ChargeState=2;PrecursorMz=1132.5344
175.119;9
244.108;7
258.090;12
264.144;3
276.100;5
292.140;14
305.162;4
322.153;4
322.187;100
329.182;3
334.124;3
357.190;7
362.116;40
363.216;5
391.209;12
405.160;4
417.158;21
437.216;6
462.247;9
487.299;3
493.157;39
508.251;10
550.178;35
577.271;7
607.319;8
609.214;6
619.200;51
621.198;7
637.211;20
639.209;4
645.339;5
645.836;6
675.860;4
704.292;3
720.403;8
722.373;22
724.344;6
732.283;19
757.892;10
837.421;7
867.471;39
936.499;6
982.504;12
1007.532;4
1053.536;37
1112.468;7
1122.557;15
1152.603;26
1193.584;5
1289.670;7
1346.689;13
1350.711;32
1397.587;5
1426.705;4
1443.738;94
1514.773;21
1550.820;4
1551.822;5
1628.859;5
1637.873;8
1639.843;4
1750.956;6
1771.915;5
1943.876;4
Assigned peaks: 175.119: y1; 322.187: y2; 437.216: y3; 508.251: y4; 607.319: y5; 720.403: y6; 867.471: y7; 982.504: y8; 1053.536: y9; 1152.603: y10; 1289.670: y11; 645.339: y11 2+; 1346.689: y12; 1443.738: y13; 722.373: y13 2+; 1514.773: y14; 757.892: y14 2+; 1771.915: y17; 362.116: b3; 493.157: b4; 550.178: b5; 637.211: b6; 1112.468: b11; 1397.587: b14; 305.162: y2-NH3; 1426.705: y13-NH3; 619.200: b6-H2O; 732.283: b7-H2O; 334.124: a3; 609.214: a6; 258.090: internal MGS-H2O; 276.100: internal MGS; 292.140: internal PGH; 329.182: internal GSLA; 391.209: internal PGHV; 462.247: internal PGHVA; 577.271: internal PGHVAD; 645.836: y11 2+ isotope
Candidates:
- C[Pyro-carbamidomethyl]AFMGSLAPGHVADFLVADFR: 0.70
- anything else: 0.30
Measured neutral mass: 2263.054 Da

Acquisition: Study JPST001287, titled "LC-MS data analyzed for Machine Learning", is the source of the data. Species of origin: Mus musculus. Method study using machine learning to classify true peptide chromatographic peaks versus noise in LC-MS/MS data. Tryptic digests of a single mouse liver were analysed unlabelled for algorithm training and evaluation, and as a 1:1 mixture of light and heavy dimethyl-labelled peptides for a quantitative test. Sample conditions: strain: C57BL/6; material: liver; health: healthy adult male; extract: tryptic and Lys-C peptides; mix: light and heavy dimethyl-labelled liver digest 1:1. enzyme=trypsin. Data acquired on Q Exactive.